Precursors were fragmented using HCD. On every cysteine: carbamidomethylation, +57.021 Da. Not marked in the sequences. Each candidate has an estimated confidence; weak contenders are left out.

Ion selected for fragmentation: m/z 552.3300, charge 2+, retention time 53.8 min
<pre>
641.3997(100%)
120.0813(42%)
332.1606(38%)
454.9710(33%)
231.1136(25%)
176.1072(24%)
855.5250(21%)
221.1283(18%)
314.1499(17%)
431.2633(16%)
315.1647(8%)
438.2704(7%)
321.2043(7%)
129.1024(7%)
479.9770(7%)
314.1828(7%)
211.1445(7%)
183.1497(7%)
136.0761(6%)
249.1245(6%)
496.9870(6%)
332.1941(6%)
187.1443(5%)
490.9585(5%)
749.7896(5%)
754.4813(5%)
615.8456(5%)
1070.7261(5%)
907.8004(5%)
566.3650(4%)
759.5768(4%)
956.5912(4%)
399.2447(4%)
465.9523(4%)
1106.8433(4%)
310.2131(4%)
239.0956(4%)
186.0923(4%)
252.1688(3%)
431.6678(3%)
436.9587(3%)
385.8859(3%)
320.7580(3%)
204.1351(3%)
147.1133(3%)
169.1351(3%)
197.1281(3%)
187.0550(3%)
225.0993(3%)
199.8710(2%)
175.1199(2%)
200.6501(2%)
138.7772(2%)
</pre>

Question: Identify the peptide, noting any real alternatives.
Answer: FTTLPIVQGK
ID confidence: confident

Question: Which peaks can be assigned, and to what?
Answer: y1 at 147.1133 | y2 at 204.1351 | y3 at 332.1941 | y4 at 431.2633 | y6 at 641.3997 | y6^2 at 321.2043 | y7 at 754.4813 | y8 at 855.5250 | b2 at 249.1245 | y1-H2O at 129.1024 | y3-H2O at 314.1828 | y3-NH3 at 315.1647 | b2-H2O at 231.1136 | b3-H2O at 332.1606 | a2 at 221.1283 | int LP-CO at 183.1497 | int LP at 211.1445 | int PIV at 310.2131 | int PIVQ at 438.2704 | Imm-F at 120.0813

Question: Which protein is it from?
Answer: Ribonuclease P protein subunit p30 (RPP30, P78346), residues 58 to 67.

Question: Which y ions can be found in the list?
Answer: y1, y2, y3, y4, y6, y7 and y8.

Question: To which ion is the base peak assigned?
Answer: m/z 641.3997 corresponds to y6, i.e. the last 6 residues (PIVQGK), charge 1+.